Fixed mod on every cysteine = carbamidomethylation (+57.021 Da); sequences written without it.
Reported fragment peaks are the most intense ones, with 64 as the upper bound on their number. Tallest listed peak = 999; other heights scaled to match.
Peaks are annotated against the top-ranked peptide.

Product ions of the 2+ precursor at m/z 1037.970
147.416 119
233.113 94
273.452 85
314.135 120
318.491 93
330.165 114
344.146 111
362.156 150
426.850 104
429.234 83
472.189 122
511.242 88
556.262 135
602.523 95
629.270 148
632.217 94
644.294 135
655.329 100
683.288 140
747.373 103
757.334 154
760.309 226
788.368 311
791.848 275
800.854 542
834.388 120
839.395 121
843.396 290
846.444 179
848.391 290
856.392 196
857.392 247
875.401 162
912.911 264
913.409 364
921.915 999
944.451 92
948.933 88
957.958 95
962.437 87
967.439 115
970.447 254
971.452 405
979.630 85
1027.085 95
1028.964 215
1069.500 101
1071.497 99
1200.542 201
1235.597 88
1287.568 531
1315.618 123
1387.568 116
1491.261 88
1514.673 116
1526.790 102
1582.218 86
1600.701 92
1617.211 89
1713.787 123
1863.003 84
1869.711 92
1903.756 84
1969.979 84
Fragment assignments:
ion	m/z
y2	233.113
y3	362.156
y7	788.368
y8	875.401
y12	1315.618
b4	472.189
b5	632.217
b6	760.309
b8	970.447
b9	1071.497
b10	1200.542
b11	1287.568
b11++	644.294
b13++	757.334
b14	1600.701
b14++	800.854
b15	1713.787
b15++	857.392
b16++	921.915
b17++	971.452
y3-H2O	344.146
b14-H2O++	791.848
b15-H2O++	848.391
b16-H2O++	912.911
b16-NH3++	913.409
b17-H2O++	962.437
precursor-H2O++	1028.964
ESP internal	314.135
ESI internal	330.165
SIEV internal	429.234
PESIE internal	556.262
PNECK internal	629.270
PESIEV internal	655.329
Peptide call: MPNECKPITESPESIEVD
Chance of being right: 99%
Formula: C86H139N21O34S2
Theoretical neutral mass: 2073.9235 Da
Explained intensity: 68%
Bond coverage: 12 of 17
Order not shown by the fragments: M1-E4, P7-I8, P12-E13

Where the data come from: Sample details: run type: standard. Fragmented using HCD. The peptides are synthetic standards.